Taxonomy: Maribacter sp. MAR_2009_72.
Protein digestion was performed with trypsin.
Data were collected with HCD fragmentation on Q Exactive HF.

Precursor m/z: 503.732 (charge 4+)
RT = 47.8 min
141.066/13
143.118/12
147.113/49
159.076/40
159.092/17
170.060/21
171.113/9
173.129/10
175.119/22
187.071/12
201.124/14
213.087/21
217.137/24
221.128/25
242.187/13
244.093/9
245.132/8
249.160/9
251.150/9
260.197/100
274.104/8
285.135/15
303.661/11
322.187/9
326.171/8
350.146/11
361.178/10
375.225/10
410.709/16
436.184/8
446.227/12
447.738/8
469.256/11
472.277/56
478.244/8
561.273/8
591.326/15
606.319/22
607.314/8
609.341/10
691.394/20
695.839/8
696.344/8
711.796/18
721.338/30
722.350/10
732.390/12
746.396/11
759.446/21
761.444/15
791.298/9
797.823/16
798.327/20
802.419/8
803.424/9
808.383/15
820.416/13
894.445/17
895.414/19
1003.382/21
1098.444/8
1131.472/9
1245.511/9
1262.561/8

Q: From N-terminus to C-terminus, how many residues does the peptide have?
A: A total of 18 residues.

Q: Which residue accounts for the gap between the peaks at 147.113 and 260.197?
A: The distance between the peaks is 113.084, which fits the residue mass of leucine or isoleucine (L/I), 113.084.

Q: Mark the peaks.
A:
mz,ion
260.197,y2
472.277,y4
147.113,y1
159.076,b2
591.326,y5-H2O
141.066,b2-H2O
242.187,y2-H2O
350.146,int(HPD)
375.225,y3
609.341,y5
244.093,int(GDA)
326.171,int(PDL)
1262.561,y10
696.344,y11^2+ isotope
695.839,y11^2+
561.273,y14^3+
274.104,int(TGD)

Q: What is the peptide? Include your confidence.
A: GTGDAGYKFDDEFHPDLK
Estimated probability: 99%

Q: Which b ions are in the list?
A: b2.